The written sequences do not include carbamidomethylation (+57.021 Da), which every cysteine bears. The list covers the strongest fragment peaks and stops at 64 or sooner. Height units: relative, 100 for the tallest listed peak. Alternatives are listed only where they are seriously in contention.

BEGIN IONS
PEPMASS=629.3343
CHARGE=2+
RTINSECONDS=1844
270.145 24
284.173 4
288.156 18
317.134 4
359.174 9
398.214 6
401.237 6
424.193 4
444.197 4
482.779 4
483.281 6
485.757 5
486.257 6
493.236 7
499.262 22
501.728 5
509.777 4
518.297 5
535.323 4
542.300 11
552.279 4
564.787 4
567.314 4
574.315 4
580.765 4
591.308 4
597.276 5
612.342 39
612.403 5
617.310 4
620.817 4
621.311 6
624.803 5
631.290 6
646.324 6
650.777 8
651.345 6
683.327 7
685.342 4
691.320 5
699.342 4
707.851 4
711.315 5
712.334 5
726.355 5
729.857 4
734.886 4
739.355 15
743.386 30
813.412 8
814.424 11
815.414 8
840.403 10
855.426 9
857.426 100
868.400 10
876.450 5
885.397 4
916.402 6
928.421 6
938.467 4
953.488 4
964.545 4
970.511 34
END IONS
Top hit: SSLINMITNHK
Match confidence: fair, 70%
Competing matches: SSLINMLTNHK - speculative, 30%
These differ only by I and L, which have the same mass.
Observed mass: 1256.654 Da
Explained peaks under the best match:
284.173 → y(2)
398.214 → y(3)
499.262 → y(4)
612.342 → y(5)
743.386 → y(6)
857.426 → y(7)
970.511 → y(8)
485.757 → y(8)(2+)
542.300 → y(9)(2+)
288.156 → b(3)
401.237 → b(4)
646.324 → b(6)
726.355 → y(6)-NH3
840.403 → y(7)-NH3
953.488 → y(8)-NH3
270.145 → b(3)-H2O
620.817 → precursor-NH3(2+)
359.174 → int INM

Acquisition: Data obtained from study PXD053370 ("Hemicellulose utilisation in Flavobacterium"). Taxon: Flavobacterium sp. F52. Experimental condition: strain: DSM2064 (UW101); material: whole cells; medium: minimal A medium with xyloglucan. Protein cleavage by trypsin. Spectra were acquired on Orbitrap Fusion.